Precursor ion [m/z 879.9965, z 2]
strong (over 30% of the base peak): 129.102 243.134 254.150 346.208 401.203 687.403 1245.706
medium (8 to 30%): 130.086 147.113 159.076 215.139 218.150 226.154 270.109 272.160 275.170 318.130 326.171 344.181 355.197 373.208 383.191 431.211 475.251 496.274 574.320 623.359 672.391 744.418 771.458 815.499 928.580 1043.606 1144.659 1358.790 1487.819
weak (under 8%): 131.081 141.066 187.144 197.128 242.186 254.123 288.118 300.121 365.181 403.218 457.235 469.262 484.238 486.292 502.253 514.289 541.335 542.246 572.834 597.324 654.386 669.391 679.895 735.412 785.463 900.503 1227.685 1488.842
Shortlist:
1) GTIEITTDLKLVEAGAK	very strong, 99%
Molecular formula: C77H135N19O27 | Error: +0.5 ppm | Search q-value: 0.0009
Fragment assignments:
147.113 y1
218.150 y2
275.170 y3
346.208 y4
475.251 y5
574.320 y6
687.403 y7
815.499 y8
928.580 y9
1043.606 y10
1144.659 y11
572.834 y11²⁺
1245.706 y12
623.359 y12²⁺
1358.790 y13
679.895 y13²⁺
1487.819 y14
744.418 y14²⁺
159.076 b2
272.160 b3
401.203 b4
514.289 b5
129.102 y1-H2O
130.086 y1-NH3
457.235 y5-H2O
669.391 y7-H2O
1227.685 y12-H2O
735.412 y14-H2O²⁺
141.066 b2-H2O
254.150 b3-H2O
383.191 b4-H2O
496.274 b5-H2O
597.324 b6-H2O
131.081 a2
373.208 a4
486.292 a5
187.144 internal-TI-CO
197.128 internal-TI-H2O
215.139 internal-TI
242.186 internal-LK
243.134 internal-IE
300.121 internal-TTD-H2O
318.130 internal-TTD
326.171 internal-TIE-H2O
344.181 internal-TIE
431.211 internal-ITTD

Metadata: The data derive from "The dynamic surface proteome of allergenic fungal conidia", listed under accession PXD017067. The study profiles surface-exposed and secreted proteins of allergenic fungal conidia by trypsin shaving, comparing the Aspergillus fumigatus surface proteome across growth temperatures and germination stages, and extends the comparison to Alternaria alternata, Penicillium rubens and Cladosporium herbarum. Sample conditions: strain: CEA10; material: resting conidia. Digestion enzyme: trypsin. Analysis was carried out on Q Exactive.